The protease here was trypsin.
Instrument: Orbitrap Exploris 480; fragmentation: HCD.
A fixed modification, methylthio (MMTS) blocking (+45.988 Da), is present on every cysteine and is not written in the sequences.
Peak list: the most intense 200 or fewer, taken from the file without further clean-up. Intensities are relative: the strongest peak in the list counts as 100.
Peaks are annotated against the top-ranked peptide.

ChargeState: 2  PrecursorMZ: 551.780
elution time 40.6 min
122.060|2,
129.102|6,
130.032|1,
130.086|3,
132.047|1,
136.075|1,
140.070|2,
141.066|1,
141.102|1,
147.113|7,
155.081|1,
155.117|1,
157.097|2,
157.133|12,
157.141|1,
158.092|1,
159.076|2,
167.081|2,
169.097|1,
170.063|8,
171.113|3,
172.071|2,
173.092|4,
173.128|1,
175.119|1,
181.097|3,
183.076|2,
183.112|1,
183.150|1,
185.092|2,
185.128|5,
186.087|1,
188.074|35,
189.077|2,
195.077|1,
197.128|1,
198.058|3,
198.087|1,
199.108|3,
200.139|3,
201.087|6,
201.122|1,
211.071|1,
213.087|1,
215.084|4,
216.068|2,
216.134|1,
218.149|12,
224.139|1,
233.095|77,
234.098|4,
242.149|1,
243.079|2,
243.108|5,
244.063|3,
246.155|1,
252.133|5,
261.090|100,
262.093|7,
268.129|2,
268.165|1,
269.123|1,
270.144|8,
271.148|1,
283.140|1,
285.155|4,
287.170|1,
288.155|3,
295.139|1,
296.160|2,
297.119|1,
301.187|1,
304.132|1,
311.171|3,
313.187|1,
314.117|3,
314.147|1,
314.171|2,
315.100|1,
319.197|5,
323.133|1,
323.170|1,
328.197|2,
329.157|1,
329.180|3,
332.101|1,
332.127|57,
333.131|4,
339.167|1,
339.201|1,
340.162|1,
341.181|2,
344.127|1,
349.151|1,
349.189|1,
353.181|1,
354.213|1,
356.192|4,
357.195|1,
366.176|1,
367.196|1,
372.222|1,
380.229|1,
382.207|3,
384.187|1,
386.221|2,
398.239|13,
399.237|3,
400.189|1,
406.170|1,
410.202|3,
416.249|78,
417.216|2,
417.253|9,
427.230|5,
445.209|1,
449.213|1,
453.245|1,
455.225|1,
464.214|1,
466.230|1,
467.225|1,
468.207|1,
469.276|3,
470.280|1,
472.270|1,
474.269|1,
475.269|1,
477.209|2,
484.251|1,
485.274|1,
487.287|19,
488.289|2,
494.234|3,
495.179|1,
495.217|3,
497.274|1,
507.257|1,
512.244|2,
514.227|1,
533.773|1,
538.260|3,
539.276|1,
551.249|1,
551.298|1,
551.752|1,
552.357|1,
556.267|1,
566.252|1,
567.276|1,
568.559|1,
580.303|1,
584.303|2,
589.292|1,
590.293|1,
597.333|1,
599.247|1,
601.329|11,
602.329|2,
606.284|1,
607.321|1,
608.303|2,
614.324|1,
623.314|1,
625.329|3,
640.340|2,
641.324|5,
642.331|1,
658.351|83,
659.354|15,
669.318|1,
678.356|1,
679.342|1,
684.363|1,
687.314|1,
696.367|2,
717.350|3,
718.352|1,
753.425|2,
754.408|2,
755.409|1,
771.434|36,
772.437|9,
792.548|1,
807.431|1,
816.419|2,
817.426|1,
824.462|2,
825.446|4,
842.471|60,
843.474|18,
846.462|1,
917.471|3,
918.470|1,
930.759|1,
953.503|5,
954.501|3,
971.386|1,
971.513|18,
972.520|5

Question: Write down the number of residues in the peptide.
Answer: Residue count: 11.

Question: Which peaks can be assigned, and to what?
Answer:
y1 147.113
y2 218.149
y3 319.197
y4 416.249
y5 487.287
y6 601.329
y7 658.351
y8 771.434
y8^2 386.221
y9 842.471
y10 971.513
b2 261.090
b3 332.127
b4 445.209
b7 687.314
y1-18 129.102
y1-17 130.086
y2-18 200.139
y2-17 201.122
y3-18 301.187
y4-18 398.239
y5-18 469.276
y6-17 584.303
y7-18 640.340
y7-17 641.324
y8-18 753.425
y8-17 754.408
y9-18 824.462
y9-17 825.446
y10-18 953.503
b2-18 243.079
b3-18 314.117
b6-17 599.247
a2 233.095
a3 304.132
a4 417.216
int(AP-28) 141.102
int(TA-18) 155.081
int(AL-28) 157.133
int(NA-28) 158.092
int(AP) 169.097
int(LG) 171.113
int(GN) 172.071
int(TA) 173.092
int(PT-18) 181.097
int(EA-18) 183.076
int(AL) 185.128
int(NA) 186.087
int(PT) 199.108
int(EA) 201.087
int(ALG) 242.149
int(GNA) 243.108
int(APT-18) 252.133
int(APT) 270.144
int(NAP) 283.140
int(LGN) 285.155
int(EAL-18) 296.160
int(EAL) 314.171
int(GNAP) 340.162
int(APTA) 341.181
int(ALGN) 356.192
int(NAPT) 384.187
a2 M+1 234.098
b2 M+1 262.093
int(APT) M+1 271.148
b3 M+1 333.131
int(ALGN) M+1 357.195
y4 M+1 417.253
y5-18 M+1 470.280
y5 M+1 488.289
y6 M+1 602.329
y7-17 M+1 642.331
y7 M+1 659.354
y8-17 M+1 755.409
y8 M+1 772.437
y9 M+1 843.474
y10-18 M+1 954.501
y10 M+1 972.520

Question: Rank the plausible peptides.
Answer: MEALGNAPTAK, 99%

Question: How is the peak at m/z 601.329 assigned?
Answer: For m/z 601.329, the assignment is y6: the last 6 residues (NAPTAK), charge 1+.

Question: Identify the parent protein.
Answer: FK506-binding protein (AXG93_3719s1300, A0A176VMF6), residues 215 to 225; it is shared, with other genes numbering 1.

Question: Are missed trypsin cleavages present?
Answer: None.